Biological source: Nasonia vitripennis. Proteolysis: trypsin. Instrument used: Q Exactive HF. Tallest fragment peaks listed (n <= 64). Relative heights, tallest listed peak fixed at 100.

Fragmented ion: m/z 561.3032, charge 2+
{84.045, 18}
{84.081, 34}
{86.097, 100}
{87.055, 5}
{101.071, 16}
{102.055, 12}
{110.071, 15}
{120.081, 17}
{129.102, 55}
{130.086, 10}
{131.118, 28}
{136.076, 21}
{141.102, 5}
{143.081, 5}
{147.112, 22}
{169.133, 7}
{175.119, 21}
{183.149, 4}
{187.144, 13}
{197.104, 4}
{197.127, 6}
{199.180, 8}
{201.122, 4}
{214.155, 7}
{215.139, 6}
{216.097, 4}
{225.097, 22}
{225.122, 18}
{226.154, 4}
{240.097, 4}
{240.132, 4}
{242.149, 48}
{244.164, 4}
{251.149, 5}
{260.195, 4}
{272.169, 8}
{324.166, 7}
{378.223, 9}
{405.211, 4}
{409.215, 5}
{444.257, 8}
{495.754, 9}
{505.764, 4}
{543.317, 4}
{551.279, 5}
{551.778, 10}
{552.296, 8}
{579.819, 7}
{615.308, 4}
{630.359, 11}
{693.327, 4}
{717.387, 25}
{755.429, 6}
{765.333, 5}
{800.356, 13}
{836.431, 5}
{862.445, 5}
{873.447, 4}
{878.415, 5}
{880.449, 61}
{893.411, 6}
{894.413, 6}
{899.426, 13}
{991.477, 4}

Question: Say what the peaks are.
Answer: 175.119 y1 | 272.169 y2 | 444.257 y4 | 543.317 y5 | 630.359 y6 | 717.387 y7 | 880.449 y8 | 242.149 b2 | 405.211 b3 | 862.445 y8-H2O | 991.477 y9-NH3 | 495.754 y9-H2O²⁺ | 225.122 b2-NH3 | 214.155 a2 | 552.296 precursor-H2O²⁺ | 201.122 int VT | 84.045 Imm-Q-NH3 | 86.097 Imm-L/I | 101.071 Imm-Q | 136.076 Imm-Y

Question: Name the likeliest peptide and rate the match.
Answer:
1. LQYSSVTAPR (99%)

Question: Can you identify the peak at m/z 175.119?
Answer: For m/z 175.119, the assignment is y1: the last residue (R), charge 1+.

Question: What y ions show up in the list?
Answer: y1, y2, y4, y5, y6, y7 and y8.

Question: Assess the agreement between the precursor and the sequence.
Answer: Compared with the calculated m/z (561.3011), the error amounts to +3.7 ppm.

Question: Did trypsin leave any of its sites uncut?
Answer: No missed sites.